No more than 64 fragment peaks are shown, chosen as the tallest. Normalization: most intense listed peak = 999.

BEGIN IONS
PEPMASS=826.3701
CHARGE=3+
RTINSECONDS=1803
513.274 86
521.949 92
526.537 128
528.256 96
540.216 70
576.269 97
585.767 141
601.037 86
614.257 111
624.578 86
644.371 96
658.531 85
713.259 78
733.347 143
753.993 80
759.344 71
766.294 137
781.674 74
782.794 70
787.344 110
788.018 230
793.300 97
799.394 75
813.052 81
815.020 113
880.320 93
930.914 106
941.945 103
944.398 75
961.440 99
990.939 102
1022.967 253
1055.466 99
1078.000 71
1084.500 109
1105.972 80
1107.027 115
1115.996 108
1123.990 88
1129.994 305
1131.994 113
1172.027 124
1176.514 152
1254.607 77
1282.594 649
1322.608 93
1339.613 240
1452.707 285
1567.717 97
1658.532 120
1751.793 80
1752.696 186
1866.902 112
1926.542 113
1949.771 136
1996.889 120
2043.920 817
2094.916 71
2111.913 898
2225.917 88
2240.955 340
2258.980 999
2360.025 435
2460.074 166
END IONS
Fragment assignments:
513.274 b4
1282.594 b11
1339.613 b12
1452.707 b13
1567.717 b14
1996.889 b18
2111.913 b19
2258.980 b20
1129.994 b20++
2360.025 b21
1322.608 b12-NH3
2240.955 b20-H2O
1254.607 a11
Top candidate: ERNLPSDNQDLGLDGQEDDFTV - 0.75
Neutral mass: 2476.088 Da

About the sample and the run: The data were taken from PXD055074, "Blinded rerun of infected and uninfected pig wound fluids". The sample analysed here came from Sus scrofa domesticus. Sample conditions: material: wound fluid from dressing; time: 24 hours post infection (day 1); extract: endogenous peptides (30 kDa filtrate). Enzyme used for proteolysis: trypsin. Instrument for these spectra: timsTOF HT.